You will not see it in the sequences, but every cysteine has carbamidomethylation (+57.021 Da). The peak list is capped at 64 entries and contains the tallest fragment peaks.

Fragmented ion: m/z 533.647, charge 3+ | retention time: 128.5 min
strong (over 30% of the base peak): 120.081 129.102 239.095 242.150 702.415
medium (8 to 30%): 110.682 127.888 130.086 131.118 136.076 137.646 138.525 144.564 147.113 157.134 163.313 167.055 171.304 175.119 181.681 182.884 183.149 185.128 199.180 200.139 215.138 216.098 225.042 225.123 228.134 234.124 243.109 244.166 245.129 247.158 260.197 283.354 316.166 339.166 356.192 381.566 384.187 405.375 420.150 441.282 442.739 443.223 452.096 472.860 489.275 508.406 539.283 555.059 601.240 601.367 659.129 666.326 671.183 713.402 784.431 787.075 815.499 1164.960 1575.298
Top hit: LQNLPFALTNLNLK
Estimated confidence: confident
Lower-ranked matches: none
Mods: none
Molecular formula: C74H123N19O20
Calculated monoisotopic mass: 1597.9192 Da
Explained intensity: 45%
Cleavages seen: 9 of 13
Ions assigned: F immonium = 120.081; y1-H2O = 129.102; y1-NH3 = 130.086; y1 = 147.113; b2-NH3 = 225.123; b2 = 242.150; y4++ = 244.166; y2 = 260.197; internal PFA = 316.166; b3-NH3 = 339.166; b3 = 356.192; internal TNLN = 443.223; y5 = 601.367; y6 = 702.415; b6 = 713.402; b7 = 784.431; y7 = 815.499

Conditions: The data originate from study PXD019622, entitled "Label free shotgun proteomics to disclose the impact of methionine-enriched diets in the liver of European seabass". Species: Dicentrarchus labrax. Recorded for this sample: material: liver; time: 85 days of feeding. Digestion was done with trypsin. For these measurements the instrument was Q Exactive.